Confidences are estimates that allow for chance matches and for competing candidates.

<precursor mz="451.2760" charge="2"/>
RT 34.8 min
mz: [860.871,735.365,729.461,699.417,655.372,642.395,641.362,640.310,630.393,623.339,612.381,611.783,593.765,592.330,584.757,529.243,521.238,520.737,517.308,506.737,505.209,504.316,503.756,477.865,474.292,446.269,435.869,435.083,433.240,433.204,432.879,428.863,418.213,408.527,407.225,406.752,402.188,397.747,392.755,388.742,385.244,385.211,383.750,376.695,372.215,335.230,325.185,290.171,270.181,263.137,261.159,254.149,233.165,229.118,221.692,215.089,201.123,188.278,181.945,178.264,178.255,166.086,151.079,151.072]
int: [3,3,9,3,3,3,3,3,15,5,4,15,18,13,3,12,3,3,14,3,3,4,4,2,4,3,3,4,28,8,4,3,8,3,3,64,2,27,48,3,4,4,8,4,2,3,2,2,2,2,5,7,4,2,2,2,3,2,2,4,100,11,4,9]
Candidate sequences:
* ATVLARSIA | very strong
Modifications: none
Elemental formula: C39H72N12O12
Precursor error: -2.0 ppm
Explained intensity: 27%
Cleavages seen: 7 of 8
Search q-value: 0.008
Source protein: 60 kDa heat shock protein, mitochondrial (HSPD1, P10809)
Location: 116-124
Organism: Homo sapiens
Residues whose order the peaks leave open: A1-T2
Peaks accounted for:
- b8^2, 406.752
- b8-H2O^2, 397.747
- y6, 630.393
- y5, 517.308
- y7, 729.461
- b3-H2O, 254.149
- b6, 612.381
- b4, 385.244
- y4, 446.269
- b7, 699.417
- y3, 290.171

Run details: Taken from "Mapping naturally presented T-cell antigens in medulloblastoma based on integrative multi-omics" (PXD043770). The sample was sourced from Homo sapiens. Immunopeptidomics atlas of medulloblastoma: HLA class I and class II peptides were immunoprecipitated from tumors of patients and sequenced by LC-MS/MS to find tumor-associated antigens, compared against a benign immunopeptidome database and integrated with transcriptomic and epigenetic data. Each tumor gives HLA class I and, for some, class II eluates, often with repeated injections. A protease was not used on the sample before the peptides were measured. Fragment spectra were generated by CID and measured on Orbitrap Fusion Lumos.